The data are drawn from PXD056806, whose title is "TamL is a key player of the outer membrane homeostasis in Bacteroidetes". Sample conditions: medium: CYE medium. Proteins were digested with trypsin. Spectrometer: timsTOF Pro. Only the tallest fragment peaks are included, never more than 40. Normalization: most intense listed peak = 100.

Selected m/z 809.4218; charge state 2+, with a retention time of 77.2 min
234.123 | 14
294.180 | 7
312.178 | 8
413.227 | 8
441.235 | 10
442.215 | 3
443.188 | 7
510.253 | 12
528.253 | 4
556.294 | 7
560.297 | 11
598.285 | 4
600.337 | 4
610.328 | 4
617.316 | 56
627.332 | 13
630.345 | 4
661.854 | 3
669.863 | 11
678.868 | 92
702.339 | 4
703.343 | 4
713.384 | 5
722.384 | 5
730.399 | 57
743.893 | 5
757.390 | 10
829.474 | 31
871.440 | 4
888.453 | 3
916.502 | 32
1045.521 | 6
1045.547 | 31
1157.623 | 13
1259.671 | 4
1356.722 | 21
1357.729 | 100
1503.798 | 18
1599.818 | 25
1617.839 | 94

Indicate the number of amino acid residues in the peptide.
14 residues.

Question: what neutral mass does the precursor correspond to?
From (m/z − 1.00728) × 2 we get 1616.829 Da.

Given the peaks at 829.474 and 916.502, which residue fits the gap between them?
The spacing of 87.028 matches serine (S), whose residue mass is 87.032.

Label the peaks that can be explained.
{"312.18": "y2 +HR", "413.23": "y3 +T", "560.30": "y4 +F", "617.32": "y5 +G", "730.40": "y6 +L", "829.47": "y7 +V", "916.50": "y8 +S", "1045.55": "y9 +E", "1259.67": "y11 +TL", "630.35": "y11^2", "1356.72": "y12 +P", "678.87": "y12^2", "1503.80": "y13 +F", "702.34": "b6", "888.45": "b8 +SV", "713.38": "y6-NH3", "669.86": "y12-H2O^2", "743.89": "y13-NH3^2", "442.22": "b4-H2O", "443.19": "b4-NH3", "234.12": "a2", "1617.84": "parent", "441.24": "int(PTLE)", "627.33": "int(PTLESV)"}

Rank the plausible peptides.
NFPTLESVLGFTHR
ID confidence: very strong, 99%

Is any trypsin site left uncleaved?
Missed cleavages: none.

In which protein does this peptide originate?
Calcineurin-like phosphoesterase (SAMN05444388_102505, A0A1M5JGP1), residues 1096 to 1109.

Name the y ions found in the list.
y2, y3, y4, y5, y6, y7, y8, y9, y11, y12 and y13.